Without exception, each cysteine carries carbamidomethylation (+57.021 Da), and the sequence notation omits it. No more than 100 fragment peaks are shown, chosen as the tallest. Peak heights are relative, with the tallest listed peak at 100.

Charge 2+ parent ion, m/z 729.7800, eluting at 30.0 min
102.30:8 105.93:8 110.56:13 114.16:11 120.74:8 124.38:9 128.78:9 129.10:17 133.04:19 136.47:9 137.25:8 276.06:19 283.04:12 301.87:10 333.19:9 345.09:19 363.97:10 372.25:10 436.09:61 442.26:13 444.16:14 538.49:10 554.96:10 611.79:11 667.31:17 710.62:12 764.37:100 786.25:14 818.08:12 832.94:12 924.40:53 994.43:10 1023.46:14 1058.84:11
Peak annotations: 333.19 y3 +TGR | 667.31 y6 +NGY | 764.37 y7 +P | 924.40 y8 +C | 1023.46 y9 +V | 276.06 b2 +CD | 436.09 b3 +C | 133.04 a1
Candidate sequences:
  CDCVCPNGYTGR | confident, 99%
Mods: only the fixed ones
Molecular formula: C56H87N19O21S3
Calculated mass: 1457.5486 Da
Mass error: -2.2 ppm
Bond coverage: 6 of 11
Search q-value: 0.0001
Protein match: Complement component C8 beta chain (C8B, A0A671W8S1)
Protein's organism: Sparus aurata
Measured neutral mass: 1457.545 Da
Order not fixed by the main ion series: C1-D2, N7-Y9, T10-R12

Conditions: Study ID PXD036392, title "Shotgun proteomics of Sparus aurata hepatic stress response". Source species: Sparus aurata. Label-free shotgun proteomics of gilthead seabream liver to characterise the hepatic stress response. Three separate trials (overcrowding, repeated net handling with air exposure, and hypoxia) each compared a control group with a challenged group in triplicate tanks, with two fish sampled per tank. Sample details: material: liver; trial: net handling; time: 45 days. Proteins were digested with trypsin. The instrument in this experiment was Q Exactive.